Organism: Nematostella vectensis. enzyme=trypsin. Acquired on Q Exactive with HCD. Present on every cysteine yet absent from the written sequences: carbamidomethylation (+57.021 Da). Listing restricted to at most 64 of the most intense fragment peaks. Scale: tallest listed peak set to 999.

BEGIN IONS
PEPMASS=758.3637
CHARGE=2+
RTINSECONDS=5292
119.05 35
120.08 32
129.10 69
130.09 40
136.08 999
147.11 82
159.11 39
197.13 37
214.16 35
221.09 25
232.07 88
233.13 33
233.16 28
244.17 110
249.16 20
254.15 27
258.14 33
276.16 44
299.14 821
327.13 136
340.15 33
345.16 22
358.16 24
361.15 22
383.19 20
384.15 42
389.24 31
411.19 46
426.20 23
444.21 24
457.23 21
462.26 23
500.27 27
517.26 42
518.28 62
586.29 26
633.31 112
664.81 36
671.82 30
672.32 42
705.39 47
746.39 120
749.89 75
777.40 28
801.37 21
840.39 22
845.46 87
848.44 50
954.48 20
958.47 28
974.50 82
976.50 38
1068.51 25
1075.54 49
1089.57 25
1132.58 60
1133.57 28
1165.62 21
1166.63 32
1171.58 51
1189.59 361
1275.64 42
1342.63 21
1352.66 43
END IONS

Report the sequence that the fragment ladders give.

The precursor's neutral mass is 1514.713 Da, given m/z 758.3637 and charge 2+.

Reading from the C-terminal end, the y series starts at water plus a proton (19.018):
y1 147.11: +128.09 = K
y2 276.16: +129.05 = E
y3 389.24: +113.08 = L/I
y4 518.28: +129.04 = E
y5 633.31: +115.03 = D
y6 746.39: +113.08 = L/I
y7 845.46: +99.07 = V
y8 974.50: +129.04 = E
y9 1075.54: +101.04 = T
y10 1132.58: +57.04 = G
y11 1189.59: +57.01 = G
y12 1352.66: +163.07 = Y
Final y -> MH+: 163.06 = Y

b series, N-terminal end first, starting from the mass of a proton (1.007):
b2 327.13: +326.12 = a gap consistent with Y + Y
b3 384.15: +57.02 = G

For the matched peptide, YYGGTEVIDEIEK, the calculated mass is 1514.714 Da. Caveat: nothing in these steps tells L from I.

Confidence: 99%
Marked peaks: Y immonium at 136.08 | a2+ at 299.14 | y11+ at 1189.59 | b2+ at 327.13 | y6+ at 746.39 | y5+ at 633.31 | y7+ at 845.46 | y8+ at 974.50 | y1+ at 147.11 | y1-H2O+ at 129.10 | y4+ at 518.28 | y10+ at 1132.58 | y11-H2O+ at 1171.58 | y9+ at 1075.54 | y2+ at 276.16 | y12+ at 1352.66 | b3+ at 384.15 | y1-NH3+ at 130.09 | int. IDE-H2O at 340.15 | y2-H2O+ at 258.14 | y3+ at 389.24 | y4-H2O+ at 500.27 | int. YG at 221.09 | int. IDE at 358.16 | int. EVID at 457.23